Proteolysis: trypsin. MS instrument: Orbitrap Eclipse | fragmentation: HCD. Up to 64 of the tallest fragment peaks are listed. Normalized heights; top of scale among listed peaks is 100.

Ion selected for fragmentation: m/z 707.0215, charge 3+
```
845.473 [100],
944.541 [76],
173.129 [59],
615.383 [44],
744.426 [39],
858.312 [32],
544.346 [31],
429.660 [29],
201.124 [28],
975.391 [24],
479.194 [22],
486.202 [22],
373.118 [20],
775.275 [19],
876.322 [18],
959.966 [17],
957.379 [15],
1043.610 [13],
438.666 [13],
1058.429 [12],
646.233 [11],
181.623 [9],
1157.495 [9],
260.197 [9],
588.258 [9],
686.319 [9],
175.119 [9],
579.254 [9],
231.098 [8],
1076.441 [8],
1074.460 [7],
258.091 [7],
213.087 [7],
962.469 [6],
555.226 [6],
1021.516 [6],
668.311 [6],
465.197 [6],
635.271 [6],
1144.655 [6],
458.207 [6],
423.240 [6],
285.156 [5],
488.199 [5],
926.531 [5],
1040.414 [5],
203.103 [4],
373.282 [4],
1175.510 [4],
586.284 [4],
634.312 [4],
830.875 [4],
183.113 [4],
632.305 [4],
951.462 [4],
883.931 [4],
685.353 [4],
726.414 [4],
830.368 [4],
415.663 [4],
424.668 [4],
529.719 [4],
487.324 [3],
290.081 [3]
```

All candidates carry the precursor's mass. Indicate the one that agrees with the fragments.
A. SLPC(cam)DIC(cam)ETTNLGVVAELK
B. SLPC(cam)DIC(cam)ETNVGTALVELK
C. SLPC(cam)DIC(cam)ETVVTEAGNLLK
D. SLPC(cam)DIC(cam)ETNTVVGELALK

C: SLPC(cam)DIC(cam)ETVVTEAGNLLK. Counting the matched b and y ions gives 9 for A, 9 for B, 18 for C and 9 for D.

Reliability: almost certain
Peak identities:
a2: 173.129
b2-H2O: 183.113
b2: 201.124
internal ET-CO: 203.103
internal ET-H2O: 213.087
internal ET: 231.098
internal PC(cam): 258.091
y2: 260.197
internal GNL: 285.156
internal C(cam)E: 290.081
internal PC(cam)D: 373.118
y3: 373.282
y8²⁺: 423.240
b4: 458.207
internal LPC(cam)D: 486.202
y4: 487.324
y5: 544.346
b5-H2O: 555.226
y6: 615.383
internal PC(cam)DIC(cam): 646.233
b6-H2O: 668.311
b6: 686.319
y7-H2O: 726.414
y7: 744.426
internal PC(cam)DIC(cam)E: 775.275
y8: 845.473
y9-H2O: 926.531
y9: 944.541
y17-NH3²⁺: 951.462
b8-H2O: 957.379
y17²⁺: 959.966
b8: 975.391
y10: 1043.610
b9-H2O: 1058.429
b9: 1076.441
y11: 1144.655
b10-H2O: 1157.495
b10: 1175.510